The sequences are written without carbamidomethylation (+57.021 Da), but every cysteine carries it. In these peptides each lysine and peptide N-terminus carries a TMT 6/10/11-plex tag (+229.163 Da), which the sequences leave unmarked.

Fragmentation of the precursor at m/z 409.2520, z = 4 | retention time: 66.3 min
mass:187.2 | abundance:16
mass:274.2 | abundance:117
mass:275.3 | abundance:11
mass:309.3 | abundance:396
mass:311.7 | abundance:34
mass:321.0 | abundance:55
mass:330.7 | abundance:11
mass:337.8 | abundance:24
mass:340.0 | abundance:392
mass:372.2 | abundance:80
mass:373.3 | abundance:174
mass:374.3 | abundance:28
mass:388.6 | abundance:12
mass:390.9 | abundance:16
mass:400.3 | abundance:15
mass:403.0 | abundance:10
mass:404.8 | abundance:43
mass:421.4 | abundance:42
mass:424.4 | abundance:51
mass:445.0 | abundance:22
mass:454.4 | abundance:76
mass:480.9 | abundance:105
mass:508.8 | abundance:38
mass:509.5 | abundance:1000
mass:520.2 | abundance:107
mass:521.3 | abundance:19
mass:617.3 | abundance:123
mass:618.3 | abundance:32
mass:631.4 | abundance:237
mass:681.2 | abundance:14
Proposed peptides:
1. HRPLNLGPFVVR (confidence 99%)
PTMs: only the fixed ones
Elemental formula: C73[13C]4H125N22[15N]O16
Precursor mass error: +0.6 ppm
Intensity explained: 94%
Backbone bonds with an ion: 6 of 11
Species: Mus musculus
Precursor neutral mass: 1632.979 Da
Marked peaks: 274.2 = y2, 309.3 = y5(2+), 321.0 = b6(3+), 337.8 = y6(2+), 340.0 = b7(3+), 372.2 = b8(3+), 373.3 = y3, 374.3 = y3+i, 404.8 = precursor-H2O(4+), 421.4 = b9(3+), 424.4 = b5(2+), 454.4 = b10(3+), 480.9 = b6(2+), 509.5 = b7(2+), 520.2 = y4, 521.3 = y4+i, 617.3 = y5, 618.3 = y5+i, 631.4 = b9(2+)

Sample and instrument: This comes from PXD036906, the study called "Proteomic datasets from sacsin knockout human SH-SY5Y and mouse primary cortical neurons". The sample was obtained from Mus musculus. Digestion of the proteins employed trypsin. The peptide ions were fragmented by CID. Expect fragment mass errors of up to 0.5 m/z.